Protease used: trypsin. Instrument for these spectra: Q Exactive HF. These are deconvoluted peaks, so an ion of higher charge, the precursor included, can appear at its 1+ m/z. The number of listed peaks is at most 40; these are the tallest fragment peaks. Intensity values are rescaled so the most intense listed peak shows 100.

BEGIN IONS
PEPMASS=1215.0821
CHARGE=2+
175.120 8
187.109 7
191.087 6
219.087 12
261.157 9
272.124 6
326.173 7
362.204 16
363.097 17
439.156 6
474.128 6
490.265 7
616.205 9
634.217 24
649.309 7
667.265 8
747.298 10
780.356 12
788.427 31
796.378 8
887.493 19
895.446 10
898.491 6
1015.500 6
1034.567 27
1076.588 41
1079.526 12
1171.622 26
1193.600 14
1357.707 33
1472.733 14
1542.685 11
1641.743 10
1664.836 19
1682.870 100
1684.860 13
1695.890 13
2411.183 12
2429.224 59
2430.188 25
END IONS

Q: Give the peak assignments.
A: 261.157: y2+, 272.124: b3+, 326.173: internal DLP, 362.204: y3+, 363.097: internal C(cam)SD, 490.265: y4+, 616.205: b6-H2O+, 634.217: b6+, 649.309: internal PLDWH, 747.298: b7+, 788.427: y7+, 796.378: internal PLDWHF, 887.493: y8+, 1034.567: y9+, 1079.526: y18++, 1171.622: y10+, 1357.707: y11+, 1472.733: y12+, 1542.685: b13+, 1641.743: b14+, 1682.870: y14+

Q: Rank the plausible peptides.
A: AAEC(cam)SDLPLDWHFVGQLQTNK
Reliability: near certain

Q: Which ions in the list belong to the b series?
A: b3, b6, b7, b13 and b14.

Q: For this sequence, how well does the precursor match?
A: Referenced to the computed m/z of 1215.0813, the error is +0.6 ppm.